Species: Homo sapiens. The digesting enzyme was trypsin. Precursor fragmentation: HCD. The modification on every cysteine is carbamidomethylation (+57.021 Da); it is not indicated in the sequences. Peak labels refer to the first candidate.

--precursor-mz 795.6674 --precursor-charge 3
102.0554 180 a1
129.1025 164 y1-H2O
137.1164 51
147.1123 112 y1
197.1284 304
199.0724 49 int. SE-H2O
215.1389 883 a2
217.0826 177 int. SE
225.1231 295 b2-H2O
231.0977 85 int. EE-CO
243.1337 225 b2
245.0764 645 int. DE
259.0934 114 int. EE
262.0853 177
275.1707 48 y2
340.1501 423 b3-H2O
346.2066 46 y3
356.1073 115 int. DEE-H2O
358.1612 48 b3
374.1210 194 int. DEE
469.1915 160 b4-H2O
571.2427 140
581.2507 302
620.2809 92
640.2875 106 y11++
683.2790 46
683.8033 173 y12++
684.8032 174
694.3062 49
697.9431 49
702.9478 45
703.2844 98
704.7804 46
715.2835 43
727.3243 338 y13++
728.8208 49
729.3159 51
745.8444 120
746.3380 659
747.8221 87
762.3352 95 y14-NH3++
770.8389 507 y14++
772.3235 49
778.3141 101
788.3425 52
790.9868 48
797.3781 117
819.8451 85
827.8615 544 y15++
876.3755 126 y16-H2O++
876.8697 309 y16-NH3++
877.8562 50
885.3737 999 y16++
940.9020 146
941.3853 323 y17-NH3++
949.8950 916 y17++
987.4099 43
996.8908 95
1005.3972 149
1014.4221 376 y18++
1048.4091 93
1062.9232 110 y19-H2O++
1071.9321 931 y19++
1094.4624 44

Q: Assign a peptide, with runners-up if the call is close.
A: ELDEEDNSSSSEEDRESTAQK (confident)